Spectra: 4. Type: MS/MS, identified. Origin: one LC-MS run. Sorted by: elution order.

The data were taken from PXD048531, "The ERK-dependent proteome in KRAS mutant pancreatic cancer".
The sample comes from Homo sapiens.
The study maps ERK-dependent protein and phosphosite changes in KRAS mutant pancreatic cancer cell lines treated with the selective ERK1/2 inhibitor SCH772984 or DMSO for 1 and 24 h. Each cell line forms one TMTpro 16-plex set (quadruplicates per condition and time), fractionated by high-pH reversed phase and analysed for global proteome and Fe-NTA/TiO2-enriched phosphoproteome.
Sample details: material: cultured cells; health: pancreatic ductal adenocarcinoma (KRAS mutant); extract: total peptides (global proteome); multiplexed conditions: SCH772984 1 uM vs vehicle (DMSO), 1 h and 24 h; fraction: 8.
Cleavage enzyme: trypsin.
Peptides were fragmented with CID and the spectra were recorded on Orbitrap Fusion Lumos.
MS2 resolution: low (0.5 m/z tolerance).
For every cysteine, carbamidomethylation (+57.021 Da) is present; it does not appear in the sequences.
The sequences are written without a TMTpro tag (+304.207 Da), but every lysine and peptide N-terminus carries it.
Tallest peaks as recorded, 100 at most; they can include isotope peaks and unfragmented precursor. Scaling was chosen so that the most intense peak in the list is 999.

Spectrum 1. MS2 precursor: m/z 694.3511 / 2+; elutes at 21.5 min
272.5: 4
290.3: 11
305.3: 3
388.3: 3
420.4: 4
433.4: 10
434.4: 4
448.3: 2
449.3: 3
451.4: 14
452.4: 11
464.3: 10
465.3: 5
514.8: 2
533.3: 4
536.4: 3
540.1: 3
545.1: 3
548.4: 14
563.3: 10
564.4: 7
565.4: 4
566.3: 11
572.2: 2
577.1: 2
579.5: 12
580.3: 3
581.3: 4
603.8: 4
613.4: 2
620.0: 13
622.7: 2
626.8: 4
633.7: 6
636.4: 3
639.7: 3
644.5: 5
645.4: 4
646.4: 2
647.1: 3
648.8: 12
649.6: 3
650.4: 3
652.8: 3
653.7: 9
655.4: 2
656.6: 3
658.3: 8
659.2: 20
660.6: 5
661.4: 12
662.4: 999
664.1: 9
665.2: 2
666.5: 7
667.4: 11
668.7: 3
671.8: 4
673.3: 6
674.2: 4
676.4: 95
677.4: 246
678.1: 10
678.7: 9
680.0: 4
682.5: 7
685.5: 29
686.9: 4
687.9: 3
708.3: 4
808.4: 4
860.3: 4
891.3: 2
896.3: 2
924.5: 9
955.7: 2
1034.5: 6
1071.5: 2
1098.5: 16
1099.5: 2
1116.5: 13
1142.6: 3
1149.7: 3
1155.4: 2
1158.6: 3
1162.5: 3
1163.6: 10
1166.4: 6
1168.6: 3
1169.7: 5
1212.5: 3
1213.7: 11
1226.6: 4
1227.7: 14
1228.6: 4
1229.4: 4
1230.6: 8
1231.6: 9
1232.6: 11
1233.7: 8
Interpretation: QM(+15.99)QSEFAAR
Probability correct: 0.90
Theoretical neutral mass: 1386.6886 Da; Precursor error: -0.7 ppm
Assigned peaks: 662.4 is y6-H2O; 685.5 is parent-H2O²⁺

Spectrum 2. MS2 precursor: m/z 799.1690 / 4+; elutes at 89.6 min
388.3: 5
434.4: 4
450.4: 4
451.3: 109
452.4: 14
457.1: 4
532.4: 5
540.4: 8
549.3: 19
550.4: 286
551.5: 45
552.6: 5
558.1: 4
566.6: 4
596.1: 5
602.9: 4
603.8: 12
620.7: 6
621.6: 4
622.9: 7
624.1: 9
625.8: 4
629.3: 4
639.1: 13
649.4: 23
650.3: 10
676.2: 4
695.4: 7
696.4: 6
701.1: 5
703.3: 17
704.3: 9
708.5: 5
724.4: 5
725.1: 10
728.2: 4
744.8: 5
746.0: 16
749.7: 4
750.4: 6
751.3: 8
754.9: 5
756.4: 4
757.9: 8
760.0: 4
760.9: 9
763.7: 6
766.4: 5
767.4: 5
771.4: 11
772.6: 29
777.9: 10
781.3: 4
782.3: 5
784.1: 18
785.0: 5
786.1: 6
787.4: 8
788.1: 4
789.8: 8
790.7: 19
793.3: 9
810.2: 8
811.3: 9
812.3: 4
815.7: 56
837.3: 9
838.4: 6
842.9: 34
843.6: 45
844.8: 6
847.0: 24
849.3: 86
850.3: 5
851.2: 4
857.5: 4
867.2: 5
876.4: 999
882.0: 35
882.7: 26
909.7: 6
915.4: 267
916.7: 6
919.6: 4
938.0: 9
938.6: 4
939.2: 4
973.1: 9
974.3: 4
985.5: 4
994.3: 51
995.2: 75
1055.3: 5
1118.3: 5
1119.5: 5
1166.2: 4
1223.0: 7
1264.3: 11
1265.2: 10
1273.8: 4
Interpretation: EIGDGEEGSGQRPEEIPMDLTVVK
Probability correct: 0.90
Theoretical neutral mass: 3192.6470 Da; Precursor error: -0.0 ppm
Assigned peaks: 451.3 is y1; 550.4 is y2; 649.4 is y3; 994.3 is b16²⁺; 452.4 is y1 13C; 551.5 is y2 13C; 650.3 is y3 13C

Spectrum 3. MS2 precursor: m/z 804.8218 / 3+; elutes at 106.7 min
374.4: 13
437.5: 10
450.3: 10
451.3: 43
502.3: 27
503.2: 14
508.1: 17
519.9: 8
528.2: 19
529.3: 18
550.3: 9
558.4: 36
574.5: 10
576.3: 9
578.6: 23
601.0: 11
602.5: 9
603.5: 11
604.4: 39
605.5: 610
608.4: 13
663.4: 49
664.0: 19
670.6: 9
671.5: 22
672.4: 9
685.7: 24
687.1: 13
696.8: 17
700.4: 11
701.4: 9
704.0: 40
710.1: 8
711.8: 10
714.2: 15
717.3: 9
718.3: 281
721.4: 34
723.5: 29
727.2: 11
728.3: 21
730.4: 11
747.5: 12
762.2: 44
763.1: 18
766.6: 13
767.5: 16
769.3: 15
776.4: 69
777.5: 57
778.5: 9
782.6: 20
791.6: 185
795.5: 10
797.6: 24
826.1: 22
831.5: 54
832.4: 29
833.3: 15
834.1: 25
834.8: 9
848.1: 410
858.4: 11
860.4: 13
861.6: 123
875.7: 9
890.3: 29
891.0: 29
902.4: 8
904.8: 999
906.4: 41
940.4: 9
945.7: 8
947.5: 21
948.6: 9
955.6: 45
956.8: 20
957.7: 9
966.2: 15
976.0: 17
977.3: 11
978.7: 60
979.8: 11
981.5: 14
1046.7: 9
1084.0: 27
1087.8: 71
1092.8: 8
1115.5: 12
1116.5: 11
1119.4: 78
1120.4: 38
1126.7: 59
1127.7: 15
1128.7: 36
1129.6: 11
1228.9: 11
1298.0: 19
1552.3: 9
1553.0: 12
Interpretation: GTSIVVPEPLHFLLPGK
Probability correct: 0.99
Theoretical neutral mass: 2411.4437 Da; Precursor error: -0.1 ppm
Assigned peaks: 451.3 is y1; 605.5 is y3; 831.5 is y5; 978.7 is y6; 558.4 is y7²⁺; 776.4 is y11²⁺; 826.1 is y12²⁺; 861.6 is b6; 791.6 is b12²⁺; 848.1 is b13²⁺; 904.8 is b14²⁺; 782.6 is b12-H2O²⁺; 718.3 is b11²⁺ or y4; 832.4 is y5 13C; 979.8 is y6 13C

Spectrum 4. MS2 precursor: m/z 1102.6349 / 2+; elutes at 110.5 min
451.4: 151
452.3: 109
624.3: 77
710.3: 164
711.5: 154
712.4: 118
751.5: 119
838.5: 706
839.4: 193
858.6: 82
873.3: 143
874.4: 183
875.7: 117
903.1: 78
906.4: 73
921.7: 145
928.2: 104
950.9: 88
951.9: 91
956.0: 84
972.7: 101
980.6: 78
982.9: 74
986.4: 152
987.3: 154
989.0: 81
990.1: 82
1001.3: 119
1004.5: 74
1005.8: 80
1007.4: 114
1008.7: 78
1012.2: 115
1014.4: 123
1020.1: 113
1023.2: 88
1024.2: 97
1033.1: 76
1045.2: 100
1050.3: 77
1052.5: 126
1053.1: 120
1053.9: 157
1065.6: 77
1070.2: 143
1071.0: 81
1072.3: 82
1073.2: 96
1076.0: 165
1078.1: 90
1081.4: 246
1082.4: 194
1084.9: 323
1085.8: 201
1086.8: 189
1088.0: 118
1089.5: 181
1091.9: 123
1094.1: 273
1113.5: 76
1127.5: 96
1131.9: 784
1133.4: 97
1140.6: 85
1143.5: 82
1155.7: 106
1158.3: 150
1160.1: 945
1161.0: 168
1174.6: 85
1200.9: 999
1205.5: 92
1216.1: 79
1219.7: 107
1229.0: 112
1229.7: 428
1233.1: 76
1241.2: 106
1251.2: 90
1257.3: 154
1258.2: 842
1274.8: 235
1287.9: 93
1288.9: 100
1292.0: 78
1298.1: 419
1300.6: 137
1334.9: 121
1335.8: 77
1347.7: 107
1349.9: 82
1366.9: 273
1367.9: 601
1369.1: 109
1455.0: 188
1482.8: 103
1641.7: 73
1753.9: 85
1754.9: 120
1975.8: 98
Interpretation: STMVDPAINLFFLK
Probability correct: 0.90
Theoretical neutral mass: 2203.2572 Da; Precursor error: -0.9 ppm
Assigned peaks: 451.4 is y1; 858.6 is y4; 1366.9 is y9; 624.3 is b3; 838.5 is b5; 1753.9 is b13; 1349.9 is y9-NH3; 839.4 is b5 13C